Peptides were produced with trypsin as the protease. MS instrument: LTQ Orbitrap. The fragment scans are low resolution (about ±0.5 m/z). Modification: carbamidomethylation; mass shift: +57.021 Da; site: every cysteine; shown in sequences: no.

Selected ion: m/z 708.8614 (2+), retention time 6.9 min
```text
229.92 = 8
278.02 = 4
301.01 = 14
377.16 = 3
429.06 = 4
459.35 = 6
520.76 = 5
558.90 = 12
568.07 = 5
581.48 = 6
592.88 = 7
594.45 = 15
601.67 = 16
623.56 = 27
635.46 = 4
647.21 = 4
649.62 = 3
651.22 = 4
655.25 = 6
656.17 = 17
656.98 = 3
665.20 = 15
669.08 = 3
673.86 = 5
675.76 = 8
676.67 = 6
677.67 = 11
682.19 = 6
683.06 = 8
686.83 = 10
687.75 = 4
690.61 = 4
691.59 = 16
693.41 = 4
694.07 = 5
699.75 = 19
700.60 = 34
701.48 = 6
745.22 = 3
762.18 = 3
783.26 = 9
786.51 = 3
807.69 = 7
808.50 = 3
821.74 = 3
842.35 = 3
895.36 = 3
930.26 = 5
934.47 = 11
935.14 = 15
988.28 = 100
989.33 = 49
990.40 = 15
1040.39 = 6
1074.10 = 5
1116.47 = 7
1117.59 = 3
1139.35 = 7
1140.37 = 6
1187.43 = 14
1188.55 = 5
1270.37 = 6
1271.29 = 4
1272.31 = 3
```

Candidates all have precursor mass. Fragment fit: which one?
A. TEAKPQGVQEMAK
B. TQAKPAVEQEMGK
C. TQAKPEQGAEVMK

C, TQAKPEQGAEVMK. b and y ion matches: 4 for A, 10 for B and 18 for C.

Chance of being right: 0.99
Fragment assignments: 278.02 = y2 +MK, 377.16 = y3 +V, 762.18 = y7, 988.28 = y9 +PE, 1116.47 = y10 +K, 558.90 = y10^2, 1187.43 = y11 +A, 594.45 = y11^2, 229.92 = b2 +TQ, 301.01 = b3 +A, 429.06 = b4 +K, 655.25 = b6 +PE, 783.26 = b7 +Q, 1040.39 = b10 +GAE, 1139.35 = b11 +V, 1270.37 = b12 +M, 745.22 = y7-NH3, 699.75 = prec-H2O^2, 700.60 = prec-NH3^2, 989.33 = y9+i, 1117.59 = y10+i, 1140.37 = b11+i, 1188.55 = y11+i, 1271.29 = b12+i